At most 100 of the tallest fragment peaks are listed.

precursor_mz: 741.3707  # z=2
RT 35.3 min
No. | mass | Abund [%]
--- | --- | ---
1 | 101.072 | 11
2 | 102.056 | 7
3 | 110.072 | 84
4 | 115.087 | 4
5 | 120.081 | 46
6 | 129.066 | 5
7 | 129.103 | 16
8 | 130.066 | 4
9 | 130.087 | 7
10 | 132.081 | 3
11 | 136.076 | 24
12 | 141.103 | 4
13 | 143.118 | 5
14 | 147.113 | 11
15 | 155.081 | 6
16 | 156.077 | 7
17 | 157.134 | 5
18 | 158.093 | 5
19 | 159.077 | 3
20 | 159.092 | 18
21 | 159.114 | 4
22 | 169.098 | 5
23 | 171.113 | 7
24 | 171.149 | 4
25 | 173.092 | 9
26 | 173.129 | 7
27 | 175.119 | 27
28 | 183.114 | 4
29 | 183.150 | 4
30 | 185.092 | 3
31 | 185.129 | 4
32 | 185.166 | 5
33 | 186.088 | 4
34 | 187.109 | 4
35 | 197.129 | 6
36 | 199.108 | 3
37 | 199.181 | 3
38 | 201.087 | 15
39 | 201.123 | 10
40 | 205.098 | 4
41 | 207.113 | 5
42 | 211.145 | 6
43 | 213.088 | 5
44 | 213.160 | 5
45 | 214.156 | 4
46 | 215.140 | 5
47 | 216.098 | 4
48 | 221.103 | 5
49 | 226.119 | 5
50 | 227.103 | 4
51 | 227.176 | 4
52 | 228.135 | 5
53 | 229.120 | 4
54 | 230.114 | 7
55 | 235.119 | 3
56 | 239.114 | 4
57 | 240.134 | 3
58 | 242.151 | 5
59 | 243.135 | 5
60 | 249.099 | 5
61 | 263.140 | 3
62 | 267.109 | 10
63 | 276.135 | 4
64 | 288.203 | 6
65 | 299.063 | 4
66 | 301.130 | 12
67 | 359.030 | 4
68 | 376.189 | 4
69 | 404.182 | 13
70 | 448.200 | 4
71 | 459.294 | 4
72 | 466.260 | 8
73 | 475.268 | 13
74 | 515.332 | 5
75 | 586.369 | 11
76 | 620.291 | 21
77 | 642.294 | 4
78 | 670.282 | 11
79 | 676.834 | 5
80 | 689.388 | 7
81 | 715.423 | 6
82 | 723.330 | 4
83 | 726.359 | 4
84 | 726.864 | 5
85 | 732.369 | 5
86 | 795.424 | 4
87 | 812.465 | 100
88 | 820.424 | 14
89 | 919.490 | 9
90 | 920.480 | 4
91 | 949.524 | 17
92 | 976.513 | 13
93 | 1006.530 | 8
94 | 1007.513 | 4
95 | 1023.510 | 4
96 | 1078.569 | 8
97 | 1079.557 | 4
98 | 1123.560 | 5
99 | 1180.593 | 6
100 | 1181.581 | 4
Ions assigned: y1 = 147.11, y4 = 459.29, y6 = 689.39, y7 = 820.42, y8 = 919.49, y9 = 976.51, y11 = 1180.59, b2 = 201.09, y1-H2O = 129.10, y1-NH3 = 130.09, a2 = 173.09, prec-H2O++ = 732.37, Imm-Q = 101.07, Imm-E = 102.06, Imm-F = 120.08
Putative peptide: AETGFGVMTEAQLK
ID confidence: 99%
Modifications: none | Calculated monoisotopic mass: 1480.7232 Da | Cleavages seen: 8 of 13 | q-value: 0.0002 | Neutral mass: 1480.727 Da

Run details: Cleaved with trypsin. MS/MS acquired on Q Exactive.